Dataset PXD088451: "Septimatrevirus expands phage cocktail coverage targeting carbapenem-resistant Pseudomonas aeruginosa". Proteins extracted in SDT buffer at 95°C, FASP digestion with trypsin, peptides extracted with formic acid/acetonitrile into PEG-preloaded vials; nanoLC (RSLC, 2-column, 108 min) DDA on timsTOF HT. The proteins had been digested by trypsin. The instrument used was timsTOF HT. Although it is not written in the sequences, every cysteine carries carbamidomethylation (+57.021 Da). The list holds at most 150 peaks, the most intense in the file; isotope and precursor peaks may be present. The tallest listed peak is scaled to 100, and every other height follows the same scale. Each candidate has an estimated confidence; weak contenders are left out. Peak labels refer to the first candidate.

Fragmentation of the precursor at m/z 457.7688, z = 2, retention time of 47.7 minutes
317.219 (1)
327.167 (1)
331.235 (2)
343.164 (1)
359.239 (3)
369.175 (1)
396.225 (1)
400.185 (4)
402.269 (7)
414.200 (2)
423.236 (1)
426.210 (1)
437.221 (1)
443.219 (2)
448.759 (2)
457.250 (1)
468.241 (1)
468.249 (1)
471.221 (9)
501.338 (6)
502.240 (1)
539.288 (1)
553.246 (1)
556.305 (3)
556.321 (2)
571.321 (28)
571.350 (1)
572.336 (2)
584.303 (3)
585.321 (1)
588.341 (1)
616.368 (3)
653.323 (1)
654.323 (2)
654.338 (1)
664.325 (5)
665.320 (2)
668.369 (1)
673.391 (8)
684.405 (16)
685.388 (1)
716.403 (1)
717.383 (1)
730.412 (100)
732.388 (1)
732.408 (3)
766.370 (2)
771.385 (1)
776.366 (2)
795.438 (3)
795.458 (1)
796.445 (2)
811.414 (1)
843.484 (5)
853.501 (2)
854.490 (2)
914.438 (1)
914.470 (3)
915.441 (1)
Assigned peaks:
331.235,y3 +ALK
402.269,y4 +A
501.338,y5 +V
616.368,y6 +D
673.391,y7 +G
730.412,y8 +G
414.200,b5
584.303,b7 +VA
343.164,internal LGGD
Rank 1: ALGGDVAALK
Assignment confidence: secure
Runners-up: none found
PTMs: none
Monoisotopic mass: 913.5233 Da
Error: -0.3 ppm
Bond coverage: 6 of 9
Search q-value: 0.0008